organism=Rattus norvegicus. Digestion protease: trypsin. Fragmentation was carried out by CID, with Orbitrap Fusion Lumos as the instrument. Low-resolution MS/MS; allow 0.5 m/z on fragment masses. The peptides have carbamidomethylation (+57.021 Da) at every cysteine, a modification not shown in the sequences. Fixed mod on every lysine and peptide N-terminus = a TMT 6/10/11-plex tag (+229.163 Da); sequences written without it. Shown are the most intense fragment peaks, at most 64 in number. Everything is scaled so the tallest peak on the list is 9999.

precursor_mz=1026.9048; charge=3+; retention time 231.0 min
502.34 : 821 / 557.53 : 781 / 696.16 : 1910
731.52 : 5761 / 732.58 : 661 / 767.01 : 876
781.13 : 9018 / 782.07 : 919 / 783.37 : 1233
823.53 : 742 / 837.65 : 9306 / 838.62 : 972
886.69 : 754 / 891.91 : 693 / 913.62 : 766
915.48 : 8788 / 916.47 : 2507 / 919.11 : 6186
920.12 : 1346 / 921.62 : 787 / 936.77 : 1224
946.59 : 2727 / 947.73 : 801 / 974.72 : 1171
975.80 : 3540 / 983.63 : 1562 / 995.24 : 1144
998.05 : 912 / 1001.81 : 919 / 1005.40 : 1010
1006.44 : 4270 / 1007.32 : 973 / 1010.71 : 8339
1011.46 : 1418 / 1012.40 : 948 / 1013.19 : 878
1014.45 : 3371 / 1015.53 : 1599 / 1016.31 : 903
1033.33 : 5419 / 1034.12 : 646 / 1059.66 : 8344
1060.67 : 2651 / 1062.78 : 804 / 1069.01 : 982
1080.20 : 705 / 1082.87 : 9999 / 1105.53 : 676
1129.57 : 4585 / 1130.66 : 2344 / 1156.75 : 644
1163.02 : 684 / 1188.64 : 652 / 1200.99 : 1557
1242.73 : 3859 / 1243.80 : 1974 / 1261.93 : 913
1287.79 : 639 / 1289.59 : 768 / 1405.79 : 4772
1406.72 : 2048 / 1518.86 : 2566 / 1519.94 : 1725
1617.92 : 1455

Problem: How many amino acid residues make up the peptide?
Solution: A total of 25 residues.

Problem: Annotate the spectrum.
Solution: 915.48 -> y(8), 1014.45 -> y(9), 1129.57 -> y(10), 1242.73 -> y(11), 1405.79 -> y(12), 1518.86 -> y(13), 1617.92 -> y(14), 913.62 -> y(16)++, 1010.71 -> y(18)++, 1261.93 -> y(22)++, 557.53 -> b(3), 783.37 -> b(5), 946.59 -> b(6), 1059.66 -> b(7), 1156.75 -> b(8), 696.16 -> b(10)++, 731.52 -> b(11)++, 781.13 -> b(12)++, 837.65 -> b(13)++, 919.11 -> b(14)++, 975.80 -> b(15)++, 1033.33 -> b(16)++, 1082.87 -> b(17)++, 1001.81 -> y(18)-H2O++, 916.47 -> y(8) isotope, 947.73 -> b(6) isotope, 1015.53 -> y(9) isotope, 1060.67 -> b(7) isotope, 1130.66 -> y(10) isotope, 1243.80 -> y(11) isotope, 1406.72 -> y(12) isotope, 1519.94 -> y(13) isotope

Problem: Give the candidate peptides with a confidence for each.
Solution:
* LTLPEYLPPHAVIYIDVPVSEIQSR [near certain]